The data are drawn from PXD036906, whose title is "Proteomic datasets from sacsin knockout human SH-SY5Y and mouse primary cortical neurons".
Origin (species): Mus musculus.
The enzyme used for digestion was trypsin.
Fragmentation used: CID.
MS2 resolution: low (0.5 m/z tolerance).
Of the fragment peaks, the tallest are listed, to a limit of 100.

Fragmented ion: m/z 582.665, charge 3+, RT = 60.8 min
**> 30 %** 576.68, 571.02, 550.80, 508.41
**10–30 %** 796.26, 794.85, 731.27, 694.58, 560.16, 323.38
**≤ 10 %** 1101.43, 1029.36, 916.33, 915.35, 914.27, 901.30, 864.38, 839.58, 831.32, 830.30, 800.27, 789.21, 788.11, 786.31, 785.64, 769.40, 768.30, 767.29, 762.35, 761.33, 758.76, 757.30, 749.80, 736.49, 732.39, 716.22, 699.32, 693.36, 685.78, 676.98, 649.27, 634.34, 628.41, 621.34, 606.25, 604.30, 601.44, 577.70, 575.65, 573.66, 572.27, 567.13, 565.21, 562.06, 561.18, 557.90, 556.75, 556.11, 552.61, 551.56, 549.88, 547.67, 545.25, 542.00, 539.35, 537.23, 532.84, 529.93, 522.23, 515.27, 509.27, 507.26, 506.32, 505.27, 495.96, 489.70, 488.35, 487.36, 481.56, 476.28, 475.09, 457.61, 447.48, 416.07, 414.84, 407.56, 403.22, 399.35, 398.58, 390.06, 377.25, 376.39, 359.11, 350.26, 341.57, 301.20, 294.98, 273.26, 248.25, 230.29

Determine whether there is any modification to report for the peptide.
Yes, the peptide has a TMT 6/10/11-plex tag on the N-terminus and a TMT 6/10/11-plex tag on K12.

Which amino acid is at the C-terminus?
K, that is, lysine.

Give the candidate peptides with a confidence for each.
  [TMT6plex]-EGEADGIAELRK[TMT6plex], 0.99

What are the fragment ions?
{"y3 2+": 323.38, "y1": 376.39, "y1 13C": 377.25, "y7 2+": 508.41, "b3": 545.25, "b9 2+": 550.80, "parent-H2O 3+": 576.68, "y9 2+": 601.44, "y11 2+": 694.58, "b5": 731.27, "b5 13C": 732.39, "b9": 1101.43}